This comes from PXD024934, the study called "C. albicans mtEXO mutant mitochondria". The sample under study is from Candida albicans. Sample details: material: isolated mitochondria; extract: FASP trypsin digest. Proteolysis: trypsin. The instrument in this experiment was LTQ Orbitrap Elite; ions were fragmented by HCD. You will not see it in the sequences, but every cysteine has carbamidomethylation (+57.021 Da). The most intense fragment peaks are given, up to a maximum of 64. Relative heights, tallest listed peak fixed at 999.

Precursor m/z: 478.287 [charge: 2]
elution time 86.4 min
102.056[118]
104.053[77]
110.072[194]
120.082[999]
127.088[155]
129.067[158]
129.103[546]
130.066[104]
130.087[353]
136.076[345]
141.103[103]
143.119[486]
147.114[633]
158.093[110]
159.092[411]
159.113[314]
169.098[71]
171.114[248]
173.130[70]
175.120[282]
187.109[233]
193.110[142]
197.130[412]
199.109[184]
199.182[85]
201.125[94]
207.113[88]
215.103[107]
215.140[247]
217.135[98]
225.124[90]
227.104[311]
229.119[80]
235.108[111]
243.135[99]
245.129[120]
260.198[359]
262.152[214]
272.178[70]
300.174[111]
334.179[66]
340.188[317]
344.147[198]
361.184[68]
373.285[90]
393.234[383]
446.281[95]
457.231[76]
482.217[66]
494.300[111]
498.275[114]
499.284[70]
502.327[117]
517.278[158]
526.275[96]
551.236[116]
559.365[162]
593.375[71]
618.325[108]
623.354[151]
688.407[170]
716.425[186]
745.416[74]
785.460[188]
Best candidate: VAPELWLK
How sure: 99%
Not ruled out: none in contention
Mods: none
Calculated mass: 954.5539 Da
Matched intensity: 36%
Cleavages seen: 6 of 7
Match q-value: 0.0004
Source protein: Lysyl-tRNA synthetase (MSK1, A0A1D8PQY7)
Taxon: Candida albicans
Peak labels:
102.056[118] <imm(E)>
104.053[77] <?>
110.072[194] <?>
120.082[999] <?>
127.088[155] <?>
129.067[158] <?>
129.103[546] <y(1)-H2O>
130.066[104] <?>
130.087[353] <y(1)-NH3>
136.076[345] <?>
141.103[103] <?>
143.119[486] <a(2)>
147.114[633] <y(1)>
158.093[110] <?>
159.092[411] <imm(W)>
159.113[314] <?>
169.098[71] <?>
171.114[248] <b(2)>
173.130[70] <?>
175.120[282] <?>
187.109[233] <?>
193.110[142] <?>
197.130[412] <?>
199.109[184] <?>
199.182[85] <?>
201.125[94] <?>
207.113[88] <?>
215.103[107] <?>
215.140[247] <?>
217.135[98] <?>
225.124[90] <?>
227.104[311] <?>
229.119[80] <?>
235.108[111] <?>
243.135[99] <?>
245.129[120] <?>
260.198[359] <y(2)>
262.152[214] <?>
272.178[70] <?>
300.174[111] <?>
334.179[66] <?>
340.188[317] <internal-PEL>
344.147[198] <?>
361.184[68] <?>
373.285[90] <?>
393.234[383] <y(6)^2>
446.281[95] <y(3)>
457.231[76] <?>
482.217[66] <?>
494.300[111] <?>
498.275[114] <?>
499.284[70] <?>
502.327[117] <?>
517.278[158] <?>
526.275[96] <?>
551.236[116] <?>
559.365[162] <y(4)>
593.375[71] <?>
618.325[108] <?>
623.354[151] <?>
688.407[170] <y(5)>
716.425[186] <?>
745.416[74] <?>
785.460[188] <y(6)>